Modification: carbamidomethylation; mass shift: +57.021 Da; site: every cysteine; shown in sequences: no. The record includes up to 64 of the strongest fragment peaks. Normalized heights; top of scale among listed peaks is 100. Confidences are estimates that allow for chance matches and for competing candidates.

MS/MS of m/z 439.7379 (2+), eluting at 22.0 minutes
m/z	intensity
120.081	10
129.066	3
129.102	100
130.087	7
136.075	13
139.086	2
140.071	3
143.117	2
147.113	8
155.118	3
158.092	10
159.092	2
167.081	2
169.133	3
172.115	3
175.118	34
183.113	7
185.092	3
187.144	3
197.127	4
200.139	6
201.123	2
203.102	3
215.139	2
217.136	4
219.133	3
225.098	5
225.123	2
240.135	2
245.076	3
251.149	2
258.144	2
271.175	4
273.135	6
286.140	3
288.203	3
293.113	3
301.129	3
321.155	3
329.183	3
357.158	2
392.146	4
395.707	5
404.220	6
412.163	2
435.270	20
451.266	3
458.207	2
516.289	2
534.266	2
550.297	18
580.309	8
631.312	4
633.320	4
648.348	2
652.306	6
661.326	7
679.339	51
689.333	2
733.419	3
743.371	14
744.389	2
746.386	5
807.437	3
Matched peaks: [(175.118, "y1"), (288.203, "y2"), (435.270, "y3"), (550.297, "y4"), (679.339, "y5"), (807.437, "y6"), (404.220, "y6²⁺"), (200.139, "b2"), (329.183, "b3"), (158.092, "y1-NH3"), (271.175, "y2-NH3"), (661.326, "y5-H2O"), (395.707, "y6-NH3²⁺"), (183.113, "b2-NH3"), (240.135, "internal-KE-H2O"), (245.076, "internal-ED"), (258.144, "internal-KE"), (392.146, "internal-EDF"), (120.081, "F immonium")]
Likeliest peptide: AKEDFLR 0.99
Precursor error: -5.1 ppm | Explained intensity: 43% | Cleavages seen: 6 of 6 | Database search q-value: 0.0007 | Residues whose order the peaks leave open: none

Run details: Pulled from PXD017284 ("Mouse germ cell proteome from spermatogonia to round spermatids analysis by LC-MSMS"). Sampled organism(s): Mus musculus. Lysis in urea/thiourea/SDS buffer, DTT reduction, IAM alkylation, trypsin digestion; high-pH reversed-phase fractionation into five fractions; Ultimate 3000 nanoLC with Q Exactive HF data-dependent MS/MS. Conditions of this sample: material: male germ cells; fraction: fraction 1. Cleavage enzyme: trypsin. The mass spectrometer used was Q Exactive HF, with HCD as the fragmentation method.